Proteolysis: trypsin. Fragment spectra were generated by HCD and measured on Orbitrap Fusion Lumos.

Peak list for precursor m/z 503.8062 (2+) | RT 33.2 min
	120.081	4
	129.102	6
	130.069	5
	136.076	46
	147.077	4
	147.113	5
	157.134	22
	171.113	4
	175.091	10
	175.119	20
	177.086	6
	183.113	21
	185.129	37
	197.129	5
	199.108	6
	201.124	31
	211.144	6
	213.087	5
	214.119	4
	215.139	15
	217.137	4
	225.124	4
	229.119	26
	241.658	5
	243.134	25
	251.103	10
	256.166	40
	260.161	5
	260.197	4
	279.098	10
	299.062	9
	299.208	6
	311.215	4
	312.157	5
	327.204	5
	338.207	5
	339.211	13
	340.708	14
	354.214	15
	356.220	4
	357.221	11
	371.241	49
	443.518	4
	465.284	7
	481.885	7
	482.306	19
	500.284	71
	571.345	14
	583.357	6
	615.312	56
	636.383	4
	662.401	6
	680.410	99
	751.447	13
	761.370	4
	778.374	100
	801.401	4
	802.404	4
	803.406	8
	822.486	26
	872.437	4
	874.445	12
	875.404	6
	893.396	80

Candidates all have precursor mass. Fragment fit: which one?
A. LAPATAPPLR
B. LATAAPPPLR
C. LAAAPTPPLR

The answer is C, LAAAPTPPLR. Matches (b and y ions) = 4 for A, 4 for B and 10 for C.

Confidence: secure
Assigned peaks: 175.119 y1, 482.306 y4, 583.357 y5, 680.410 y6, 340.708 y6²⁺, 751.447 y7, 822.486 y8, 185.129 b2, 256.166 b3, 327.204 b4, 465.284 y4-NH3, 662.401 y6-H2O, 157.134 a2, 299.208 a4, 214.119 AAA internal
Probably mixed in: LDYDEPVR (2+), giving 229.119 b2, 371.241 y3, 500.284 y4, 615.312 y5, 778.374 y6, 893.396 y7